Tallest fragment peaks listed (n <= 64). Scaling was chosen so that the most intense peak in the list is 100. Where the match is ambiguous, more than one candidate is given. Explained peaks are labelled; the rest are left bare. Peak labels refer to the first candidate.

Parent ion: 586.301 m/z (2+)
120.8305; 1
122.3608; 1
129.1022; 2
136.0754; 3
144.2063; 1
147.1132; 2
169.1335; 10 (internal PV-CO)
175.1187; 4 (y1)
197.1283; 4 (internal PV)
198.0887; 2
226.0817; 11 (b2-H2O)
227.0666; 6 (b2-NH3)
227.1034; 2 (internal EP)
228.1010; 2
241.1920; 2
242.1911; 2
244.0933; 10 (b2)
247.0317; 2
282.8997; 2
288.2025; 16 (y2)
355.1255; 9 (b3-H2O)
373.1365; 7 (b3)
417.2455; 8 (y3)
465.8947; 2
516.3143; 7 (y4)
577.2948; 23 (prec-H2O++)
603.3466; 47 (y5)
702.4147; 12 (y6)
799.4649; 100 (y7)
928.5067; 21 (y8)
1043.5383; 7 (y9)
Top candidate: QDEPVSVEIR, 0.99
Modifications: none
Elemental formula: C49H82N14O19
Bond coverage: 9 of 9
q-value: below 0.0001
Order taken from the database: none

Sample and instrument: Species in the dataset: Spodoptera frugiperda and Trichoplusia ni. Sample conditions: strain: High Five; material: cells; extract: tryptic peptides, high pH reversed-phase prefractionated; method: MaxQuant Andromeda peak list, HCD FTMS. Enzyme used for proteolysis: trypsin. Fragment peaks have been charge-reduced to 1+ wherever their charge could be determined.